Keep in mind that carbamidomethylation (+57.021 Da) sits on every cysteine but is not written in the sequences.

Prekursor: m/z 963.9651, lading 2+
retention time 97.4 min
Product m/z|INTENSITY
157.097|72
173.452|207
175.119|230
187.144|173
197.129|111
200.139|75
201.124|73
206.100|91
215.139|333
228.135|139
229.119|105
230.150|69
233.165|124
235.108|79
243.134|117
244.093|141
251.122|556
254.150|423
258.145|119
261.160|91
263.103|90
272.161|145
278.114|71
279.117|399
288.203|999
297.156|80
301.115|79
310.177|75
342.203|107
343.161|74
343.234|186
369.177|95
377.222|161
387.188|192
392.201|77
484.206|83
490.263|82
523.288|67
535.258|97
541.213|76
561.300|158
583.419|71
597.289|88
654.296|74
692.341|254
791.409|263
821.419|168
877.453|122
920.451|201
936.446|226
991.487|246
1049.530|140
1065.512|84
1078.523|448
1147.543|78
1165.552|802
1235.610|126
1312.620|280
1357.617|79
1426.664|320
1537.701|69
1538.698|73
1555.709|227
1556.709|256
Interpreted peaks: {"y1": 175.12, "y2": 288.20, "y4": 490.26, "y5": 561.30, "y6": 692.34, "y7": 791.41, "y8": 920.45, "y9": 991.49, "y10": 1078.52, "y11": 1165.55, "y12": 1312.62, "y13": 1426.66, "y14": 1555.71, "b2": 215.14, "b3": 272.16, "y11-H2O": 1147.54, "y14-H2O": 1537.70, "b2-H2O": 197.13, "b3-H2O": 254.15, "b6-NH3": 597.29, "a2": 187.14, "int. GV": 157.10, "int. VE-CO": 201.12, "int. VE": 229.12, "int. FS": 235.11, "int. EN": 244.09, "int. TGV": 258.15, "int. VEN": 343.16, "int. TGVE": 387.19, "y14-H2O isotope": 1538.70, "y14 isotope": 1556.71}
Suggested sequence: ITGVENFSSAEVMASDLR selected as M+1, fairly confident, 90%
Chemical formula: C81H132N22O30S | Calculated mass: 1924.9200 Da | Share of listed intensity explained: 62% | Backbone bonds with an ion: 15 of 17 | Residues the ladder does not order: I1-T2, S15-D16

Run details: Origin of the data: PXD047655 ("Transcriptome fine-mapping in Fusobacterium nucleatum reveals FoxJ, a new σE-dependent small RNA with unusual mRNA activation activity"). The biological material was derived from Fusobacterium nucleatum subsp. nucleatum ATCC 23726. Conditions of this sample: strain: ATCC 23726; material: cells; genome: NZ_CP028109.1. Proteins were proteolysed with trypsin. Mass spectrometer Orbitrap Fusion, fragmentation HCD.